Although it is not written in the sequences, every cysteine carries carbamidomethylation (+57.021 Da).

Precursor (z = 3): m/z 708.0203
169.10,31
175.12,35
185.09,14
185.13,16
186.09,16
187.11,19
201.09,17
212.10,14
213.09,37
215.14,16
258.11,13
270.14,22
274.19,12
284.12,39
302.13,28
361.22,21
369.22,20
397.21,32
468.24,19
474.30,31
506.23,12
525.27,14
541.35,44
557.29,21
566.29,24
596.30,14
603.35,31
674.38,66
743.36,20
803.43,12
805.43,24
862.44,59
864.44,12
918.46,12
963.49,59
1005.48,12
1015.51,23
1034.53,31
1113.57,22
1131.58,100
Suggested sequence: ETALAGAEFTPATGMAELSVR
ID confidence: almost certain
Close rivals: n/a
Modified residues: none
Chemical formula: C91H148N24O32S
Share of listed intensity explained: 81%
Bonds covered: 13 of 20
Protein: Import inner membrane translocase, subunit Tim44 (Pden_2786, A1B5S6)
Location: 148-168
Organism: Paracoccus denitrificans
Order not fixed by the main ion series: E1-A3, L4-E8, F9-T10
Annotation: 175.12 y1+, 274.19 y2+, 361.22 y3+, 474.30 y4+, 603.35 y5+, 674.38 y6+, 805.43 y7+, 862.44 y8+, 963.49 y9+, 1034.53 y10+, 1131.58 y11+, 566.29 y11++, 302.13 b3+, 743.36 b8+, 1113.57 y11-H2O+, 557.29 y11-H2O++, 213.09 b2-H2O+, 284.12 b3-H2O+, 397.21 b4-H2O+, 468.24 b5-H2O+, 525.27 b6-H2O+, 596.30 b7-H2O+, 169.10 int. PA, 185.13 int. AL, 187.11 int. SV, 201.09 int. AE, 258.11 int. GAE, 270.14 int. TPA

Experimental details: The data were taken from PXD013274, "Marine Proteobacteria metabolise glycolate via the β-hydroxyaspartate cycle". The sample was prepared from Paracoccus denitrificans PD1222. The sample: strain: PD1222; material: cells; time: mid-exponential phase; extract: SDS lysate, tryptic peptides (SP3). Protein digestion was performed with trypsin. MS instrument: Q Exactive.